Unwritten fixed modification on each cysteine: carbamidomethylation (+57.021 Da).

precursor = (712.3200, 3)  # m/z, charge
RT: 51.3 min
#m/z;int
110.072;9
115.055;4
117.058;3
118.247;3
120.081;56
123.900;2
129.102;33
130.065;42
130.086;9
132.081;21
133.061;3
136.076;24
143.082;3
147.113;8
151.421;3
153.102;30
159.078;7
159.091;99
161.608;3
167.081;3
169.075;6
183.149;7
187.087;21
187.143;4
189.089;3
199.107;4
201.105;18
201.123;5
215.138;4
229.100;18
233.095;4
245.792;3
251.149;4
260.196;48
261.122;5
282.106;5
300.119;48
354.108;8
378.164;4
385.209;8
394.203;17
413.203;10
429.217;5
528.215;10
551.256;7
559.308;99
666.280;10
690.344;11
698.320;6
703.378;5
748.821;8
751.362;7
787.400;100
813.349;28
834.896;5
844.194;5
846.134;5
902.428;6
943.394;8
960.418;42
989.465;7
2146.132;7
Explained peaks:
mz,ion
147.113,y1
260.196,y2
559.308,y5
690.344,y6
787.400,y7
394.203,y7 2+
902.428,y8
989.465,y9
551.256,b5
666.280,b6
813.349,b7
960.418,b8
129.102,y1-H2O
130.086,y1-NH3
943.394,b8-NH3
159.078,a2
201.105,internal-PM-CO
229.100,internal-PM
282.106,internal-SDP-H2O
300.119,internal-SDP
413.203,internal-PSDL
110.072,imm(H)
120.081,imm(F)
159.091,imm(W)
Matches: {"DALNHDFFWSDPMPSDLK": "99%"}
PTMs: none; Calculated monoisotopic mass: 2133.9466 Da; Precursor error: -3.9 ppm; Explained intensity: 70%; Precursor neutral mass: 2133.938 Da

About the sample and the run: Biological source: Homo sapiens. Fragmentation method: HCD.